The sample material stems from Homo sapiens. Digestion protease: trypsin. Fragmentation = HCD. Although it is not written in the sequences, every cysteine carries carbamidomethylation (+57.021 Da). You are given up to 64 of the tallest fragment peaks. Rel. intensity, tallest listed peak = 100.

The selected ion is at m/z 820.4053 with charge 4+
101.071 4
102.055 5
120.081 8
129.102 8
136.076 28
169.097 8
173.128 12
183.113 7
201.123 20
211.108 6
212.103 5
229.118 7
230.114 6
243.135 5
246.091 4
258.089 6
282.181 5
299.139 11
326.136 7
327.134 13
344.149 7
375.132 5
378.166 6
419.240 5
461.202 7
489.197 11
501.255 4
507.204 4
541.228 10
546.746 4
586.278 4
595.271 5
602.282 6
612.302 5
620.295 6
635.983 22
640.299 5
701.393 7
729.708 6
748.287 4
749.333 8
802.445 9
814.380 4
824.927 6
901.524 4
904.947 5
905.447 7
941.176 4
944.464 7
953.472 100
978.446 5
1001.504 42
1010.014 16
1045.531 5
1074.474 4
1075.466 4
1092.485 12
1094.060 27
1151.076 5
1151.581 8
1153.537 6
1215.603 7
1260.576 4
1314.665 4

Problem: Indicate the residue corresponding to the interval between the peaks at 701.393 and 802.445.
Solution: With a residue mass of 101.048, threonine (T) matches the gap of 101.052.

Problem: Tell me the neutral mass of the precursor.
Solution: From (m/z − 1.00728) × 4 we get 3277.592 Da.

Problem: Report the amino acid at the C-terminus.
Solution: K (lysine).

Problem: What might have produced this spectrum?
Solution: EVDYLETQNPALPCVEFDEKVTGGPGTKGK (99%)

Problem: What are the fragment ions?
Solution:
Q immonium 101.071
a1 102.055
F immonium 120.081
y1-H2O 129.102
Y immonium 136.076
internal PA 169.097
a2 201.123
b2-H2O 211.108
internal NP 212.103
b2 229.118
internal TQ 230.114
internal LE 243.135
internal PC 258.089
internal PAL 282.181
b3-H2O 326.136
b3 344.149
internal VDY 378.166
b4-H2O 489.197
b4 507.204
b5-H2O 602.282
b5 620.295
y18 3+ 635.983
y8 701.393
y21 3+ 729.708
b6 749.333
y9 802.445
y16 2+ 824.927
y17 2+ 904.947
y17 2+ 13C 905.447
y18-H2O 2+ 944.464
y18 2+ 953.472
b8 978.446
y19-NH3 2+ 1001.504
y19 2+ 1010.014
y20 2+ 1045.531
b9-H2O 1074.474
b9-NH3 1075.466
b9 1092.485
y21 2+ 1094.060
y22 2+ 1151.076
y22 2+ 13C 1151.581
b11 1260.576

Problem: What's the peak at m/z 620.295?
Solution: The peak at m/z 620.295 is b5: the first 5 residues (EVDYL), charge 1+.

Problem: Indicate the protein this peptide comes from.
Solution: Olfactomedin-like protein 3 (OLFML3, Q9NRN5), residues 93 to 122.

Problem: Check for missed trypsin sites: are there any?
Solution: The enzyme failed to cut after K20 and K28, giving a count of 2.